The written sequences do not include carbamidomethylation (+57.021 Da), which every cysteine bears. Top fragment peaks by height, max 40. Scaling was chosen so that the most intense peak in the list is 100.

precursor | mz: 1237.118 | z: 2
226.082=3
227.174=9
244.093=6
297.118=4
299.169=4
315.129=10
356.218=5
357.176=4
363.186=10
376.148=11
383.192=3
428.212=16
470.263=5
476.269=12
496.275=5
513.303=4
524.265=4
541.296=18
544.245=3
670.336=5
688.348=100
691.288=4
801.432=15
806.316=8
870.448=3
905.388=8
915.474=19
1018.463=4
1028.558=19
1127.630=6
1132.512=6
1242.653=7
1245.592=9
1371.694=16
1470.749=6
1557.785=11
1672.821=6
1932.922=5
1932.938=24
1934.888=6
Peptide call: IIENAPYDSVEDVLNIPDLSEK
Chance of being right: 0.99
Molecular formula: C109H173N25O40
Theoretical neutral mass: 2472.2272 Da
Intensity explained: 82%
Bond coverage: 14 of 21
Source protein: Photosystem II extrinsic protein U (psbU, P74765)
Residues: 84-105
Measured neutral mass: 2472.221 Da
Order not fixed by the main ion series: P6-D8, S9-V10, P17-D18, S20-K22
Annotated peaks:
mz,ion
363.186,y3
476.269,y4
688.348,y6
801.432,y7
915.474,y8
1028.558,y9
1127.630,y10
1242.653,y11
1371.694,y12
1557.785,y14
1932.938,y17
227.174,b2
356.218,b3
470.263,b4
541.296,b5
670.336,y6-H2O
524.265,b5-NH3
513.303,a5
226.082,EN-H2O internal
244.093,EN internal
297.118,ENA-H2O internal
315.129,ENA internal
357.176,IEN internal
376.148,PYD internal
428.212,IENA internal
691.288,PYDSVE internal

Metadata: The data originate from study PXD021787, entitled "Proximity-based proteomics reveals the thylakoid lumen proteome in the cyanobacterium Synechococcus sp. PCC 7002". Species listed for the study: Synechococcus sp. and Picosynechococcus sp. PCC 7002. Conditions of this sample: strain: PCC 7002; material: cells; medium: A+ medium, 37 °C, continuous light; treatment: biotin-phenol 2.5 mM 30 min then H2O2 10 mM 1 min (APEX2 labelling); extract: streptavidin enrichment of biotinylated proteins, on-bead trypsin digest. Digestion: trypsin. The spectra were recorded on Q Exactive HF-X. Where isotope peaks gave a fragment's charge, it was converted to its singly charged m/z.